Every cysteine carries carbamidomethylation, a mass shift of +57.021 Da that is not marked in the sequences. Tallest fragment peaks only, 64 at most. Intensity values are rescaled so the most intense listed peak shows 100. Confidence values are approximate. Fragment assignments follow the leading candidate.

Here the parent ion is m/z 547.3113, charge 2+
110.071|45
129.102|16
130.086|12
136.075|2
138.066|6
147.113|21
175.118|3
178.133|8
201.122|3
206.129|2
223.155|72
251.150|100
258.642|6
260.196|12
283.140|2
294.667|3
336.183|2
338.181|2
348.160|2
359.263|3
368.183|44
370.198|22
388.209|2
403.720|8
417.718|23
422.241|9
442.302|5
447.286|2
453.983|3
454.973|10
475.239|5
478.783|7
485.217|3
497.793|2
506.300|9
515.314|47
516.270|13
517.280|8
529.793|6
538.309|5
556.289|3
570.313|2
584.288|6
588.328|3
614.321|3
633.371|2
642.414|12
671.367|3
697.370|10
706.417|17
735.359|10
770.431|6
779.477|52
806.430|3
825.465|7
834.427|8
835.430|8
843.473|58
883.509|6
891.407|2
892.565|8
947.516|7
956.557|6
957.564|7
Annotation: 147.113 (y1) | 260.196 (y2) | 359.263 (y3) | 506.300 (y4) | 706.417 (y6) | 843.473 (y7) | 422.241 (y7^2) | 956.557 (y8) | 478.783 (y8^2) | 251.150 (b2) | 388.209 (b3) | 475.239 (b4) | 588.328 (b5) | 294.667 (b5^2) | 735.359 (b6) | 368.183 (b6^2) | 834.427 (b7) | 417.718 (b7^2) | 947.516 (b8) | 129.102 (y1-H2O) | 130.086 (y1-NH3) | 442.302 (y4-CH4SO) | 642.414 (y6-CH4SO) | 779.477 (y7-CH4SO) | 825.465 (y7-H2O) | 892.565 (y8-CH4SO) | 370.198 (b3-H2O) | 570.313 (b5-H2O) | 770.431 (b7-CH4SO) | 883.509 (b8-CH4SO) | 223.155 (a2) | 806.430 (a7) | 515.314 (precursor-CH4SO^2) | 538.309 (precursor-H2O^2) | 201.122 (int SI) | 338.181 (int LHS) | 348.160 (int SIM[+15.9949]) | 485.217 (int HSIM[+15.9949]) | 110.071 (Imm-H) | 835.430 (b7 13C) | 957.564 (y8 13C)
Peptide candidates:
- HLHSIM[+15.9949]VLK (very high)
Modified residues: oxidation on M6
Explained intensity: 86%
Bonds covered: 8 of 8
Taxon: Homo sapiens
Observed mass: 1092.608 Da

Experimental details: Sample source (organism): Homo sapiens. Proteolysis: trypsin. Peptide fragmentation: HCD.